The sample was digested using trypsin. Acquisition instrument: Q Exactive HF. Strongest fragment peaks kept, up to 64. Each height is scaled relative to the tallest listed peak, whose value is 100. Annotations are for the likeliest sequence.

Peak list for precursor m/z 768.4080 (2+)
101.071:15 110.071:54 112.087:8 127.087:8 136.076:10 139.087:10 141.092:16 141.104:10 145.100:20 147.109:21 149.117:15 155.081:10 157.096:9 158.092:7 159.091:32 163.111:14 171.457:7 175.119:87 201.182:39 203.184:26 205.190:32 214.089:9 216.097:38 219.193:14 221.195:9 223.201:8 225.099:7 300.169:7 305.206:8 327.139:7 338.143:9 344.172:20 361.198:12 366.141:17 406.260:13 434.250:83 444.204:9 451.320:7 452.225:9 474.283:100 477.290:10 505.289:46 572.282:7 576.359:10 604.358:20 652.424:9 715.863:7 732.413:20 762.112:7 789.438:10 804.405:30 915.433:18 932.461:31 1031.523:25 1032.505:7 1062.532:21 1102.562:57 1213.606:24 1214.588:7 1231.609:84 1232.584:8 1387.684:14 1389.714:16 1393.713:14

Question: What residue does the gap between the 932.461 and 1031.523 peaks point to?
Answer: The distance between the peaks is 99.062, which fits the residue mass of valine (V), 99.068.

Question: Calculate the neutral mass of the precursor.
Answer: First m/z − 1.00728, then × 2: 1534.801 Da.

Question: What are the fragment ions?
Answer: 175.119 [y1 +R] | 361.198 [y2 +W] | 474.283 [y3 +L] | 804.405 [y7] | 932.461 [y8 +Q] | 1031.523 [y9 +V] | 1102.562 [y10 +A] | 434.250 [b1 +[iTRAQ8plex]-E] | 505.289 [b2 +A] | 604.358 [b3 +V] | 732.413 [b4 +Q] | 789.438 [b5 +G] | 1062.532 [b8 +ASD] | 158.092 [y1-17] | 344.172 [y2-17] | 572.282 [y4-17] | 915.433 [y8-17] | 406.260 [a1] | 477.290 [a2] | 576.359 [a3] | 216.097 [internal GAS] | 300.169 [internal LW] | 101.071 [immonium Q] | 112.087 [immonium R-17] | 159.091 [immonium W]

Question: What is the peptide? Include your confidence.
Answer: [iTRAQ8plex]-EAVQGASDLWR, probability 0.99

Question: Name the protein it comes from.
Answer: Serum amyloid A protein (A0A8C2PHD7), residues 27 to 37 (other genes whose proteins hold it: 1).